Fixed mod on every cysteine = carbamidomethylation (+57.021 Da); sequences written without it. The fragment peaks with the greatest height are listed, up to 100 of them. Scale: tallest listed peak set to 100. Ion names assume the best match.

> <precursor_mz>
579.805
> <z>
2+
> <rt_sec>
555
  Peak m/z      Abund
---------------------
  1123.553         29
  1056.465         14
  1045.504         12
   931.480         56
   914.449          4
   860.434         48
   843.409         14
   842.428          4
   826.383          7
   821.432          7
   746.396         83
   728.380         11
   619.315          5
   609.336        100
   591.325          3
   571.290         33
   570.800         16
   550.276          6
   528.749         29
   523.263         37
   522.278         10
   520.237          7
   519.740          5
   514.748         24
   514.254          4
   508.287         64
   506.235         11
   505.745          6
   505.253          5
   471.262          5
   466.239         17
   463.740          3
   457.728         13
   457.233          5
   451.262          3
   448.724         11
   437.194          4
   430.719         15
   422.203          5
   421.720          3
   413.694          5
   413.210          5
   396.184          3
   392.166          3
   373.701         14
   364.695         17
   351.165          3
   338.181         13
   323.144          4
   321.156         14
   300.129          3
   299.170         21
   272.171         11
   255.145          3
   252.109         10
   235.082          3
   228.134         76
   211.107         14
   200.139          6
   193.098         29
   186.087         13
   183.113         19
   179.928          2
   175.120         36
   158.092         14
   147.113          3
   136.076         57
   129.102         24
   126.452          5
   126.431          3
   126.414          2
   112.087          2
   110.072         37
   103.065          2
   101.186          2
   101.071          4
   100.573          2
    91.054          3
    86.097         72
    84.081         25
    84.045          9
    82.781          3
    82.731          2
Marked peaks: 86.097 immonium L/I; 110.072 immonium H; 112.087 immonium R-NH3; 136.076 immonium Y; 158.092 y1-NH3; 175.120 y1; 186.087 int(NA); 200.139 a2; 211.107 b2-NH3; 228.134 b2; 252.109 int(NH); 299.170 b3; 300.129 int(NAN); 321.156 y2-NH3; 323.144 int(ANH); 338.181 y2; 364.695 y6-H2O²⁺; 373.701 y6²⁺; 396.184 b4-NH3; 413.210 b4; 421.720 y7-H2O²⁺; 422.203 y7-NH3²⁺; 430.719 y7²⁺; 451.262 y3; 457.233 y8-H2O²⁺; 457.728 y8-NH3²⁺; 466.239 y8²⁺; 508.287 y4; 514.254 y9-H2O²⁺; 514.748 y9-NH3²⁺; 522.278 a5; 523.263 y9²⁺; 550.276 b5; 570.800 precursor-H2O²⁺; 571.290 precursor-NH3²⁺; 591.325 y5-H2O; 609.336 y5; 728.380 y6-H2O; 746.396 y6; 821.432 b8; 842.428 y7-H2O; 843.409 y7-NH3; 860.434 y7; 914.449 y8-NH3; 931.480 y8; 1045.504 y9
ID: LNANHTGLYR
Probability: 0.99
Monoisotopic mass: 1157.5942 Da; Share of listed intensity explained: 77%; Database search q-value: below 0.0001; Taxon: Sordaria macrospora; Order not fixed by the main ion series: none

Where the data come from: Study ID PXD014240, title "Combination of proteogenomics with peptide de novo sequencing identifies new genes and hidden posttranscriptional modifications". Sample species: Sordaria macrospora. Experimental condition: strain: R19027 (wild type); genotype: wild type; genome: PRJNA391581; material: mycelium; time: 7 days; medium: BMM liquid medium; method: trypsin digestion, pH 8. Proteins were subjected to digestion with trypsin.